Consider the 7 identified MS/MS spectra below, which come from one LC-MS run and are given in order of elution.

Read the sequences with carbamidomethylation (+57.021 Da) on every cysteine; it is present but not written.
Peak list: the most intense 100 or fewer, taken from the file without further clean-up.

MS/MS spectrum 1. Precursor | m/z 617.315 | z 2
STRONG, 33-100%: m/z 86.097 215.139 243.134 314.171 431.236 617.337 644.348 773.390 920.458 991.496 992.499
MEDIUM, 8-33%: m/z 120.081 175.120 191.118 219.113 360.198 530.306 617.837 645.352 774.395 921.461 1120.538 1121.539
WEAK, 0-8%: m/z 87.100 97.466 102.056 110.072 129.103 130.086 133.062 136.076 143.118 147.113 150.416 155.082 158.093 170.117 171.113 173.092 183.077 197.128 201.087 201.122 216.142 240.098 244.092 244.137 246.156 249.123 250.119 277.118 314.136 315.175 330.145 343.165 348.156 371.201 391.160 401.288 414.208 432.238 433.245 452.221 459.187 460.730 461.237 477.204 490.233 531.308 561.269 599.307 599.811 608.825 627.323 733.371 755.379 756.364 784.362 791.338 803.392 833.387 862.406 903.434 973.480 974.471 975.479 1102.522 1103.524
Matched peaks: y1+ = 175.120, y2+ = 246.156, y3+ = 360.198, y4+ = 431.236, y5+ = 530.306, y6+ = 644.348, y7+ = 773.390, y8+ = 920.458, y8++ = 460.730, y9+ = 991.496, y10+ = 1120.538, b2+ = 243.134, b3+ = 314.171, b4+ = 461.237, b7+ = 803.392, y1-NH3+ = 158.093, y4-NH3+ = 414.208, y6-NH3+ = 627.323, y7-H2O+ = 755.379, y7-NH3+ = 756.364, y8-NH3+ = 903.434, y8-NH3++ = 452.221, y9-H2O+ = 973.480, y9-NH3+ = 974.471, y10-H2O+ = 1102.522, a2+ = 215.139, a4+ = 433.245, internal-VA-CO = 143.118, internal-VA = 171.113, internal-EA-CO = 173.092, internal-EA-H2O = 183.077, internal-AF-CO = 191.118, internal-EA = 201.087, internal-AF = 219.113, internal-EN = 244.092, internal-FE-CO = 249.123, internal-FE = 277.118, internal-EAF-H2O = 330.145, internal-EAF = 348.156, internal-FEN = 391.160, internal-FENV = 490.233, immonium L/I = 86.097, immonium E = 102.056, immonium F = 120.081, immonium L/I iso1 = 87.100, a2+ iso1 = 216.142, b2+ iso1 = 244.137, b3+ iso1 = 315.175, y4+ iso1 = 432.238, y5+ iso1 = 531.308, y6+ iso1 = 645.352, y7+ iso1 = 774.395, y8+ iso1 = 921.461, y9-NH3+ iso1 = 975.479, y9+ iso1 = 992.499, y10-H2O+ iso1 = 1103.524, y10+ iso1 = 1121.539
Candidate peptides: {"IEAFENVANAR": "99%"}
Modifications: none; Neutral mass: 1232.615 Da

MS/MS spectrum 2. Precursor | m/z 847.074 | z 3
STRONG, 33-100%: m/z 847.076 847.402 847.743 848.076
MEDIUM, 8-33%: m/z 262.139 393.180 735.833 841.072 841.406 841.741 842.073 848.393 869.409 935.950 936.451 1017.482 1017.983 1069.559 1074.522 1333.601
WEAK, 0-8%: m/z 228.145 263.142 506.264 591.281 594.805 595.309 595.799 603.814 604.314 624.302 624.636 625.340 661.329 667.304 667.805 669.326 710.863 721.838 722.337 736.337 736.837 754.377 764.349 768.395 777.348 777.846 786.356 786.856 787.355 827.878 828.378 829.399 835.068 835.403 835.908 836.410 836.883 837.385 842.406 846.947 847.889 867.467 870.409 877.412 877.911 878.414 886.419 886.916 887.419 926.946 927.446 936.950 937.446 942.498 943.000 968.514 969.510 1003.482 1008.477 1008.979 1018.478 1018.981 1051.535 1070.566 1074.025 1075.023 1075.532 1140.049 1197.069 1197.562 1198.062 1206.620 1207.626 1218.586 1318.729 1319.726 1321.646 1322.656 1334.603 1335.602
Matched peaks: y2+ = 262.139, y3+ = 393.180, y4+ = 506.264, y5+ = 669.326, y6+ = 768.395, y7+ = 867.467, y8+ = 968.514, y9+ = 1069.559, y10+ = 1206.620, y10++ = 603.814, y11+ = 1321.646, y11++ = 661.329, y12++ = 710.863, y14++ = 835.908, b2+ = 228.145, b6+ = 625.340, b7+ = 754.377, b8+ = 869.409, b11+ = 1218.586, b12+ = 1333.601, b12++ = 667.304, b13++ = 735.833, b14++ = 786.356, b15++ = 836.883, b16++ = 886.419, b17++ = 935.950, b18++ = 1017.482, b19++ = 1074.025, b21++ = 1197.069, y10-H2O++ = 594.805, b14-H2O++ = 777.348, b15-H2O++ = 827.878, b16-H2O++ = 877.412, b17-H2O++ = 926.946, b18-H2O++ = 1008.477, parent-H2O+++ = 841.072, parent+++ = 847.076, y2+ iso1 = 263.142, y10-H2O++ iso1 = 595.309, y10++ iso1 = 604.314, b12++ iso1 = 667.805, b13++ iso1 = 736.337, b13++ iso2 = 736.837, b14-H2O++ iso1 = 777.846, b14++ iso1 = 786.856, b14++ iso2 = 787.355, b15-H2O++ iso1 = 828.378, y14++ iso1 = 836.410, b15++ iso1 = 837.385, parent-H2O+++ iso1 = 841.406, parent-H2O+++ iso2 = 841.741, parent-H2O+++ iso3 = 842.073, b8+ iso1 = 870.409, b16-H2O++ iso1 = 877.911, b16-H2O++ iso2 = 878.414, b16++ iso1 = 886.916, b16++ iso2 = 887.419, b17-H2O++ iso1 = 927.446, b17++ iso1 = 936.451, b17++ iso2 = 936.950, b17++ iso3 = 937.446, y8+ iso1 = 969.510, b18-H2O++ iso1 = 1008.979, b18++ iso1 = 1017.983, b18++ iso2 = 1018.478, b18++ iso3 = 1018.981, y9+ iso1 = 1070.566, b19++ iso1 = 1074.522, b19++ iso2 = 1075.023, b19++ iso3 = 1075.532, b21++ iso1 = 1197.562, b21++ iso2 = 1198.062, y10+ iso1 = 1207.626, y11+ iso1 = 1322.656, b12+ iso1 = 1334.603, b12+ iso2 = 1335.602
Candidate peptides: {"RAPGKDEDYSVDHTTVVYLMDK": "99%"}
Modifications: none; Neutral mass: 2538.200 Da

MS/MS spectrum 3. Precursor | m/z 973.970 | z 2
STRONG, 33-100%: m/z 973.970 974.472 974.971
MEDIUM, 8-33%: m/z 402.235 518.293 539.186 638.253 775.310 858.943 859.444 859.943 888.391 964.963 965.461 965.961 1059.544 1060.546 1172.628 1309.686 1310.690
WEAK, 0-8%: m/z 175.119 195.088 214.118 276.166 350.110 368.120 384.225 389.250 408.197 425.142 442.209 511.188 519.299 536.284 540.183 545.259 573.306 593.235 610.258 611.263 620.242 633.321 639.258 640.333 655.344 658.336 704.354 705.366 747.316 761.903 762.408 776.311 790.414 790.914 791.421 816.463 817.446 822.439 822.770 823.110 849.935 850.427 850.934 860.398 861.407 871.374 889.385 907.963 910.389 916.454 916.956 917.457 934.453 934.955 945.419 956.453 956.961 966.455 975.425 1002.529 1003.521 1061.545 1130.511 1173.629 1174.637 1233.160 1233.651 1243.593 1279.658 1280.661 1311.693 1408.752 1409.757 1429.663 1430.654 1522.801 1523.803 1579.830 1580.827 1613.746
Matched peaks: y1+ = 175.119, y2+ = 276.166, y3+ = 389.250, y4+ = 518.293, y5+ = 633.321, y6+ = 704.354, y7+ = 817.446, y10+ = 1002.529, y11+ = 1059.544, y12+ = 1172.628, y13+ = 1309.686, y13++ = 655.344, y14+ = 1408.752, y15+ = 1522.801, y15++ = 761.903, y16+ = 1579.830, y16++ = 790.414, y17++ = 858.943, y18++ = 916.454, b3+ = 368.120, b4+ = 425.142, b5+ = 539.186, b6+ = 638.253, b7+ = 775.310, b8+ = 888.391, b9+ = 945.419, b12+ = 1130.511, b13+ = 1243.593, b15+ = 1429.663, y17-H2O++ = 849.935, y17-NH3++ = 850.427, b3-H2O+ = 350.110, b6-H2O+ = 620.242, b8-NH3+ = 871.374, a5+ = 511.188, a6+ = 610.258, a7+ = 747.316, a8+ = 860.398, parent-H2O++ = 964.963, parent-NH3++ = 965.461, parent++ = 973.970, internal-HG = 195.088, internal-NV = 214.118, internal-HGNV = 408.197, y4+ iso1 = 519.299, a6+ iso1 = 611.263, b6+ iso1 = 639.258, y15++ iso1 = 762.408, b7+ iso1 = 776.311, y16++ iso1 = 790.914, y16++ iso2 = 791.421, y17-NH3++ iso1 = 850.934, y17++ iso1 = 859.444, y17++ iso2 = 859.943, a8+ iso1 = 861.407, y18++ iso1 = 916.956, y18++ iso2 = 917.457, parent-NH3++ iso1 = 965.961, parent-NH3++ iso2 = 966.455, parent++ iso1 = 974.472, parent++ iso2 = 974.971, y11+ iso1 = 1060.546, y11+ iso2 = 1061.545, y12+ iso1 = 1173.629, y12+ iso2 = 1174.637, y13+ iso1 = 1310.690, y13+ iso2 = 1311.693, y14+ iso1 = 1409.757, y15+ iso1 = 1523.803, y16+ iso1 = 1580.827
Candidate peptides: {"DDHGNVHLGGGALADELTR": "99%"}
Modifications: none; Neutral mass: 1945.925 Da

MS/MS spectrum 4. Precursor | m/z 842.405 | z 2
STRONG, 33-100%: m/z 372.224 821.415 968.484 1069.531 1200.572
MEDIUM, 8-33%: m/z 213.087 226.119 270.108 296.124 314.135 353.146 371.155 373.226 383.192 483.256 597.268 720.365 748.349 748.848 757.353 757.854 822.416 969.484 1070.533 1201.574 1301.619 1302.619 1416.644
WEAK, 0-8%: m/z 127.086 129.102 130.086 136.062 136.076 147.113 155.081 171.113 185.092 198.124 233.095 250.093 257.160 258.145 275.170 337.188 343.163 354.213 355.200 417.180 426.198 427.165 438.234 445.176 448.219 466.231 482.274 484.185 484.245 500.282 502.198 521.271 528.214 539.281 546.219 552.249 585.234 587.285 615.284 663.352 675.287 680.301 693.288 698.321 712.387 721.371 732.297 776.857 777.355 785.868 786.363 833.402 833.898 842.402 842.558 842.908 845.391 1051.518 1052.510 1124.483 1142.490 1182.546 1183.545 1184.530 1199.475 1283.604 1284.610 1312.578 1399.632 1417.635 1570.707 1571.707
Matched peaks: y1+ = 147.113, y2+ = 275.170, y3+ = 372.224, y4+ = 500.282, y5+ = 663.352, y6+ = 720.365, y7+ = 821.415, y8+ = 968.484, y9+ = 1069.531, y10+ = 1200.572, y11+ = 1301.619, y12+ = 1416.644, y13++ = 757.353, y14+ = 1570.707, y14++ = 785.868, b2+ = 171.113, b4+ = 383.192, b5+ = 484.245, b6+ = 615.284, b11+ = 1184.530, b12+ = 1312.578, y1-H2O+ = 129.102, y1-NH3+ = 130.086, y2-H2O+ = 257.160, y2-NH3+ = 258.145, y3-H2O+ = 354.213, y3-NH3+ = 355.200, y4-H2O+ = 482.274, y4-NH3+ = 483.256, y9-H2O+ = 1051.518, y11-H2O+ = 1283.604, y12-NH3+ = 1399.632, y13-H2O++ = 748.349, y14-H2O++ = 776.857, b5-H2O+ = 466.231, b6-H2O+ = 597.268, b7-H2O+ = 698.321, b8-H2O+ = 845.391, a6+ = 587.285, parent-H2O++ = 833.402, parent++ = 842.402, internal-GP-CO = 127.086, internal-GP = 155.081, internal-PD-CO = 185.092, internal-QP-CO = 198.124, internal-PD = 213.087, internal-QP = 226.119, internal-TM = 233.095, internal-GPD = 270.108, internal-PDT-H2O = 296.124, internal-PDT = 314.135, internal-GPDT = 371.155, internal-PDTM = 445.176, internal-PDTMT = 546.219, internal-PDTMTF = 693.288, immonium Y = 136.076, y3+ iso1 = 373.226, y6+ iso1 = 721.371, y13-H2O++ iso1 = 748.848, y13++ iso1 = 757.854, y14-H2O++ iso1 = 777.355, y14++ iso1 = 786.363, y7+ iso1 = 822.416, parent-H2O++ iso1 = 833.898, parent++ iso1 = 842.908, y8+ iso1 = 969.484, y9+ iso1 = 1070.533, y10+ iso1 = 1201.574, y11-H2O+ iso1 = 1284.610, y11+ iso1 = 1302.619, y14+ iso1 = 1571.707
Candidate peptides: {"LGPDTMTFTGYQPQK": "99%"}
Modifications: none; Neutral mass: 1682.795 Da

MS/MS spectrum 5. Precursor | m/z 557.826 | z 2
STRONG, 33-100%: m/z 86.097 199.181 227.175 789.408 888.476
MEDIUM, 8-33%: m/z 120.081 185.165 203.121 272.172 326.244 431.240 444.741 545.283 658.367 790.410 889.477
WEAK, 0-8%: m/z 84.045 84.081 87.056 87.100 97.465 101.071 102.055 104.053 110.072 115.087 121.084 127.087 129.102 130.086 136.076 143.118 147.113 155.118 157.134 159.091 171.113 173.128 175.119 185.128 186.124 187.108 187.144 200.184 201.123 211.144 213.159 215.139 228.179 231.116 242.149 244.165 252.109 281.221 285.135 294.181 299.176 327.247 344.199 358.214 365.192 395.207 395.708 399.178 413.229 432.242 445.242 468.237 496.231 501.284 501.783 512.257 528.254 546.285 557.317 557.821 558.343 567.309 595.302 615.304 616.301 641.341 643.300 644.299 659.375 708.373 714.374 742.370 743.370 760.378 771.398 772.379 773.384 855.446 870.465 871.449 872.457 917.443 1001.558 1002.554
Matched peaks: y1+ = 147.113, y2+ = 294.181, y3+ = 431.240, y4+ = 545.283, y5+ = 658.367, y6+ = 789.408, y6++ = 395.207, y7+ = 888.476, y7++ = 444.741, y8+ = 1001.558, y8++ = 501.284, b2+ = 227.175, b3+ = 326.244, y1-H2O+ = 129.102, y1-NH3+ = 130.086, y3-H2O+ = 413.229, y4-NH3+ = 528.254, y5-NH3+ = 641.341, y6-NH3+ = 772.379, y7-NH3+ = 871.449, a2+ = 199.181, internal-LV-CO = 185.165, internal-VM-CO = 203.121, internal-LV = 213.159, internal-VM = 231.116, internal-NH = 252.109, internal-HF = 285.135, internal-LVM = 344.199, internal-LNH = 365.192, internal-NHF = 399.178, internal-MLNH = 496.231, immonium K-NH3 = 84.081, immonium L/I = 86.097, immonium N = 87.056, immonium M = 104.053, immonium H = 110.072, immonium F = 120.081, immonium L/I iso1 = 87.100, immonium F iso1 = 121.084, a2+ iso1 = 200.184, b2+ iso1 = 228.179, b3+ iso1 = 327.247, y6++ iso1 = 395.708, y3+ iso1 = 432.242, y7++ iso1 = 445.242, y8++ iso1 = 501.783, y4+ iso1 = 546.285, y5+ iso1 = 659.375, y6-NH3+ iso1 = 773.384, y6+ iso1 = 790.410, y7-NH3+ iso1 = 872.457, y7+ iso1 = 889.477, y8+ iso1 = 1002.554
Candidate peptides: {"LLVMLNHFK": "99%"}
Modifications: none; Neutral mass: 1113.637 Da

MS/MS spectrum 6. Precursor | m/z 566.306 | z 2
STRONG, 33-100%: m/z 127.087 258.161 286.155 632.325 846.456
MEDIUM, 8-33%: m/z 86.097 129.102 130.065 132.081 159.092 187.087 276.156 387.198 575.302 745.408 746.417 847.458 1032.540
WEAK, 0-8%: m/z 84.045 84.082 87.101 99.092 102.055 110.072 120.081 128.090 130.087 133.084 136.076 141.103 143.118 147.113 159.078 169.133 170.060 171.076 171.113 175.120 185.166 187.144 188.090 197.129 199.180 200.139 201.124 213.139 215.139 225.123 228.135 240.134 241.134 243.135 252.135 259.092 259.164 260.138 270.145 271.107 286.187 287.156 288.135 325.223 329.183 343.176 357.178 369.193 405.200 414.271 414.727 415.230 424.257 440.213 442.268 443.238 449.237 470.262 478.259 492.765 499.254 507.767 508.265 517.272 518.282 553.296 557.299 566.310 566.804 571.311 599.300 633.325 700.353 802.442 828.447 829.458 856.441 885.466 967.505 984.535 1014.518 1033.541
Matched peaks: y1+ = 147.113, y2+ = 276.156, y3+ = 405.200, y4+ = 518.282, y5+ = 575.302, y6+ = 632.325, y7+ = 745.408, y8+ = 846.456, y9+ = 1032.540, b2+ = 286.155, y1-H2O+ = 129.102, y1-NH3+ = 130.087, y8-H2O+ = 828.447, y8-H2O++ = 414.727, y9-H2O+ = 1014.518, y9-H2O++ = 507.767, b3-H2O+ = 369.193, a2+ = 258.161, internal-LG-CO = 143.118, internal-LG = 171.113, internal-TL-CO = 187.144, internal-TL-H2O = 197.129, internal-TL = 215.139, internal-LE-H2O = 225.123, internal-LGG = 228.135, internal-LE = 243.135, internal-EE = 259.092, internal-WT-CO = 260.138, internal-WT = 288.135, internal-TLGG = 329.183, internal-GGLE = 357.178, immonium E-H2O = 84.045, immonium K-NH3 = 84.082, immonium L/I = 86.097, immonium E = 102.055, immonium W = 159.092, immonium L/I iso1 = 87.101, a2+ iso1 = 259.164, b2+ iso1 = 287.156, y8-H2O++ iso1 = 415.230, y6+ iso1 = 633.325, y7+ iso1 = 746.417, y8+ iso1 = 847.458, y9+ iso1 = 1033.541
Candidate peptides: {"VWTLGGLEEK": "99%"}
Modifications: none; Neutral mass: 1130.597 Da

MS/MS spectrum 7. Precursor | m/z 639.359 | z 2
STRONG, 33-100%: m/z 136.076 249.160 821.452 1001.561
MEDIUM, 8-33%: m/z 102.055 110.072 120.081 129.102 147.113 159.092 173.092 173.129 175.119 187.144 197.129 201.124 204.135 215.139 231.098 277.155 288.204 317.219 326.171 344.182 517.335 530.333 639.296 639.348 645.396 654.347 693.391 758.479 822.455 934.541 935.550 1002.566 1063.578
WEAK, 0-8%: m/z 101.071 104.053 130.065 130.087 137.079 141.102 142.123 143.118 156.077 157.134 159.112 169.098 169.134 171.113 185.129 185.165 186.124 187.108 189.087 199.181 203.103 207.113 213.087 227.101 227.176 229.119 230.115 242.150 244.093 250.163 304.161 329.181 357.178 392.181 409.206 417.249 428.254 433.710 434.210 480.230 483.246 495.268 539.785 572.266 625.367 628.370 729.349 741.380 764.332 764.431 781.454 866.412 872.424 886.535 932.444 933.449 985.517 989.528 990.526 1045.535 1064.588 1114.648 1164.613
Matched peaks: y1+ = 147.113, y2+ = 204.135, y3+ = 317.219, y5+ = 517.335, y6+ = 645.396, y7+ = 758.479, y8+ = 886.535, y9+ = 1001.561, y10+ = 1114.648, b2+ = 277.155, b3+ = 392.181, y1-H2O+ = 129.102, y1-NH3+ = 130.087, y2-H2O+ = 186.124, y2-NH3+ = 187.108, y6-NH3+ = 628.370, a2+ = 249.160, internal-IQS = 329.181, internal-IDQ = 357.178, immonium Q = 101.071, immonium Y = 136.076, immonium Y iso1 = 137.079, a2+ iso1 = 250.163, y9+ iso1 = 1002.566
Candidate peptides: {"YIDQIQSLIGK": "99%"}
Modifications: none; Neutral mass: 1276.703 Da

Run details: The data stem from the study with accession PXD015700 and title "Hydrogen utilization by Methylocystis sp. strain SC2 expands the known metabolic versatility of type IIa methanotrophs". Organism: Methylocystis hydrogenophila. Sample conditions: strain: SC2; material: cells. The sample was digested using trypsin. The measurements were made on Q Exactive.